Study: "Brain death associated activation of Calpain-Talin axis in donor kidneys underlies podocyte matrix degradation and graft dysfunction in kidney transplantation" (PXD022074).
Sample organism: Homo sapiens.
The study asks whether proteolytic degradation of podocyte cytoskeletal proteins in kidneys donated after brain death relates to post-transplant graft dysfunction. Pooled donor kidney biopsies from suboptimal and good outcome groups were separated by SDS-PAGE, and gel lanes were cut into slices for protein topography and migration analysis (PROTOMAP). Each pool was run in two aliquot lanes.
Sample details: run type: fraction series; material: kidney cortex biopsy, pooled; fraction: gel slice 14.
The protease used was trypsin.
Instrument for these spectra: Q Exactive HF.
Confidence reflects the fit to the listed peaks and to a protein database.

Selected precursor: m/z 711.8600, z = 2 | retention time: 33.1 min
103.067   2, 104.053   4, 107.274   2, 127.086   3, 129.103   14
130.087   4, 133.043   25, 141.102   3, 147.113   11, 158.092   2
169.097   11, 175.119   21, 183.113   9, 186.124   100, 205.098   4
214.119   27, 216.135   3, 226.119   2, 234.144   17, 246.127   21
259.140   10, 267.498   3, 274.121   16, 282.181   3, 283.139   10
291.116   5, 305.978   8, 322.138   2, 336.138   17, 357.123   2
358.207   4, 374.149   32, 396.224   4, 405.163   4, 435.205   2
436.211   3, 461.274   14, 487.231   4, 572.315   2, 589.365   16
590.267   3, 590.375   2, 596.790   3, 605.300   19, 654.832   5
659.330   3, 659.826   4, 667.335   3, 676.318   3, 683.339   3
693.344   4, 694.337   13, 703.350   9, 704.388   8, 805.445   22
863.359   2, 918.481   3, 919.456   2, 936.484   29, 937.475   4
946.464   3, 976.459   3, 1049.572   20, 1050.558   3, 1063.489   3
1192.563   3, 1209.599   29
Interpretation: NVC(cam)LMTDKNLSK - very strong, 99%
Elemental formula: C58H103N17O20S2
Precursor error: +3.4 ppm
Bonds covered: 10 of 11
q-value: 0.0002
Source protein: Hydroxyacid-oxoacid transhydrogenase, mitochondrial (ADHFE1, Q8IWW8)
Location: 75-86
Species: Homo sapiens
Stretches of unproven order: N9-L10
Peak assignments: 147.113 -> y1 +K; 234.144 -> y2 +S; 461.274 -> y4 +NL; 589.365 -> y5 +K; 704.388 -> y6 +D; 805.445 -> y7 +T; 936.484 -> y8 +M; 1049.572 -> y9 +L; 1209.599 -> y10 +C(cam); 605.300 -> y10^2+; 654.832 -> y11^2+ +V; 214.119 -> b2 +NV; 374.149 -> b3 +C(cam); 487.231 -> b4 +L; 129.103 -> y1-18; 130.087 -> y1-17; 216.135 -> y2-18; 918.481 -> y8-18; 919.456 -> y8-17; 1192.563 -> y10-17; 596.790 -> y10-17^2+; 357.123 -> b3-17; 186.124 -> a2; 703.350 -> precursor-17^2+; 246.127 -> internal C(cam)L-28; 274.121 -> internal C(cam)L; 405.163 -> internal C(cam)LM; 104.053 -> Imm-M; 133.043 -> Imm-C(cam)